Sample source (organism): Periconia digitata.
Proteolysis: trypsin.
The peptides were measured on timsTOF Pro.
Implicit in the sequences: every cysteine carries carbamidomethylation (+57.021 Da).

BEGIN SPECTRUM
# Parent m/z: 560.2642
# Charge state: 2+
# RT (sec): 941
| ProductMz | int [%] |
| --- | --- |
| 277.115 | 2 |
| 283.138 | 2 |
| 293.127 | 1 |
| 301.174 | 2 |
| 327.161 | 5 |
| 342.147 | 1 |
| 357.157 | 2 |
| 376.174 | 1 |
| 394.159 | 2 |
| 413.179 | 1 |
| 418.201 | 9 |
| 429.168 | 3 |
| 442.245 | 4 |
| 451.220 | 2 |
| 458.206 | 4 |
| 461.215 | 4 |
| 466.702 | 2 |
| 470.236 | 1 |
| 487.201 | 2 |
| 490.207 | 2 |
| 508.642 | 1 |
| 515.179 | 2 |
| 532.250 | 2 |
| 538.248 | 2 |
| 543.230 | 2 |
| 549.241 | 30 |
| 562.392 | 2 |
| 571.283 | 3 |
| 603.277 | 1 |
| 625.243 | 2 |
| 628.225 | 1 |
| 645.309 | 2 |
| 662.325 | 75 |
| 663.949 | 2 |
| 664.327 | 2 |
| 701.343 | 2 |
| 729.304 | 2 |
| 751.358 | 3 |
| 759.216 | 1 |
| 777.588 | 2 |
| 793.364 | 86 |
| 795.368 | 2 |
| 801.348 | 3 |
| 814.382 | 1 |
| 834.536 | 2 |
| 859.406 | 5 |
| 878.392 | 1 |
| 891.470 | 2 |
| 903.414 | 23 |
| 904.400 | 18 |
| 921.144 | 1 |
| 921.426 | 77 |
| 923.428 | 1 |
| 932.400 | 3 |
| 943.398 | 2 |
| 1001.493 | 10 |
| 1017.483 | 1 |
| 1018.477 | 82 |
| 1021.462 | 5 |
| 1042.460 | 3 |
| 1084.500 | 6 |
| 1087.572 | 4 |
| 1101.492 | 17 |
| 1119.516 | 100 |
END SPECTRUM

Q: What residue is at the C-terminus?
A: That is arginine (R).

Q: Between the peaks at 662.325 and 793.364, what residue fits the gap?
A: Subtraction gives 131.039, which matches the residue mass of methionine (M) (131.040).

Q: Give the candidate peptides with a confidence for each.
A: TPQMIMNER (0.99)

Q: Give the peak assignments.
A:
b3: 327.161
int PQM: 357.157
y3: 418.201
b4: 458.206
y7(2+): 461.215
y4: 549.241
b5: 571.283
y5: 662.325
y6: 793.364
y7-H2O: 903.414
y7-NH3: 904.400
y7: 921.426
y8: 1018.477
precursor: 1119.516

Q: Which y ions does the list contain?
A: y3, y4, y5, y6, y7 and y8.